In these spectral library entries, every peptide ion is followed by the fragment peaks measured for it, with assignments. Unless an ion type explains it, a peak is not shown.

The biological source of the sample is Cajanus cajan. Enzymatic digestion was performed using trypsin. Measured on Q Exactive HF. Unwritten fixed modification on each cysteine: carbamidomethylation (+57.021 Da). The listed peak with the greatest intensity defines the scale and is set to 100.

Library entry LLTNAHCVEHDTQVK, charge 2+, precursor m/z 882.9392
199.180	58	a2
227.175	36	b2
475.287	39	y4
645.798	44	b11^2+
650.363	34	b6
687.317	59	b12-H2O^2+
727.376	56	y6
751.346	41	b13-H2O^2+
760.353	55	b13^2+
769.857	34	y13^2+
856.416	54	y7
1038.505	36	b9
1115.510	100	y9
1252.576	97	y10
Confidence: confident